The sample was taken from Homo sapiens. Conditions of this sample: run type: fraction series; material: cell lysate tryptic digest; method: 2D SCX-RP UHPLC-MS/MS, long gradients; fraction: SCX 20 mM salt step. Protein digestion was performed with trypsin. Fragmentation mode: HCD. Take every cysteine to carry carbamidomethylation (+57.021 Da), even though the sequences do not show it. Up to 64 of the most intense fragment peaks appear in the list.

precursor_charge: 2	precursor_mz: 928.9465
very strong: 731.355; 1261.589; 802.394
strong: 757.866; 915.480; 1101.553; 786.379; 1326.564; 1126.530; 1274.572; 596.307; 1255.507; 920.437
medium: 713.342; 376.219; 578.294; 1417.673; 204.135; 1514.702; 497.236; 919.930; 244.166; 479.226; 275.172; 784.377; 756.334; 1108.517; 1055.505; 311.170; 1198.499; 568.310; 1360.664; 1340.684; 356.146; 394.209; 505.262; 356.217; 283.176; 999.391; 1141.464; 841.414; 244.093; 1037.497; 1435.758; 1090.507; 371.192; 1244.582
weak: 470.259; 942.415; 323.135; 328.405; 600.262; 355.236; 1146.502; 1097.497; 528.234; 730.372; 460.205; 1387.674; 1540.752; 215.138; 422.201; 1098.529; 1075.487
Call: VGEGPGVCWLAPEQ(+0.98)TAGK
How sure: firm, 99%
Mods: deamidation on Q14 | Chemical formula: C81H125N21O27S | Theoretical neutral mass: 1855.8774 Da | Matched intensity: 77% | Cleavages seen: 13 of 17 | Protein match: Aminopeptidase B (RNPEP, Q9H4A4) | Residues: 144-161 | Organism: Homo sapiens | Order taken from the database: V1-E3, P12-E13, G17-K18
Assigned peaks: y2 at 204.135, int GEG at 244.093, y3 at 275.172, int GPGV at 311.170, int PEQ(+0.98) at 356.146, y4 at 376.219, b5-H2O at 422.201, b6-H2O at 479.226, b6 at 497.236, y5 at 505.262, a7 at 568.310, b7-H2O at 578.294, b7 at 596.307, int PGVCW at 600.262, y7-H2O at 713.342, y7 at 731.355, b8 at 756.334, y14 2+ at 757.866, y8-H2O at 784.377, y15 2+ at 786.379, y8 at 802.394, y9 at 915.480, p-H2O 2+ at 919.930, p-NH3 2+ at 920.437, b9 at 942.415, b10-H2O at 1037.497, b10 at 1055.505, y10 at 1101.553, b11-H2O at 1108.517, b11 at 1126.530, y11 at 1261.589, y12 at 1360.664, y13 at 1417.673